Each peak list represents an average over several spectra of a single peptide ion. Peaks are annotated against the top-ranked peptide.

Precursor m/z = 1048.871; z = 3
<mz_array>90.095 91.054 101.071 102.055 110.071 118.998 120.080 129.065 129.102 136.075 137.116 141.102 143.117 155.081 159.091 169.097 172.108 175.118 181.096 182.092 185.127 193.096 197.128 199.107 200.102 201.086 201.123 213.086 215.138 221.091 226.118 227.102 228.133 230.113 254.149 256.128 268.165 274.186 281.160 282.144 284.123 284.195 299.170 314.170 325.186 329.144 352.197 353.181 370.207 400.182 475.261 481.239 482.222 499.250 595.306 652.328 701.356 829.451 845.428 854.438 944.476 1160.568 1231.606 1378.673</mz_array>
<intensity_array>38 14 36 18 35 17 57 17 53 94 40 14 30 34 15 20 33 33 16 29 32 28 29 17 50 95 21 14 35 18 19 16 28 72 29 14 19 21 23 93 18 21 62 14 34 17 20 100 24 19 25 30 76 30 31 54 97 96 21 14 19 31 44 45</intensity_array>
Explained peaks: {"101.071": "a1", "102.055": "immonium E", "120.080": "immonium F", "129.065": "int GA", "155.081": "int GP", "172.108": "a2", "175.118": "y1", "181.096": "int PT-H2O", "182.092": "b2-H2O", "185.127": "int AL", "197.128": "int TL-H2O", "199.107": "int PT", "200.102": "b2", "201.086": "int AE", "201.123": "int IS", "215.138": "int TL", "227.102": "int PE", "228.133": "int GAV", "256.128": "int GPT", "281.160": "b3-H2O", "282.144": "b3-NH3", "299.170": "b3", "314.170": "int AEI", "352.197": "b4-H2O", "353.181": "b4-NH3", "370.207": "b4", "475.261": "y4", "481.239": "b5-H2O", "482.222": "b5-NH3", "499.250": "b5", "595.306": "b6-NH3", "652.328": "b7-NH3", "701.356": "y6", "829.451": "y7", "845.428": "y15(2+)", "944.476": "y8", "1160.568": "y10", "1231.606": "y11", "1378.673": "y12"}
Shortlist:
- QAVAEIGAVASGISGSGPTLFALCDKPETAQR, fairly confident, 90%
Explained intensity: 68%
Cleavages seen: 13 of 31
From protein: Homoserine kinase (thrB, P00547)
Residues: 247-278
Protein's organism: Escherichia coli

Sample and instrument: The sample comes from Escherichia coli. The fragments were produced by HCD.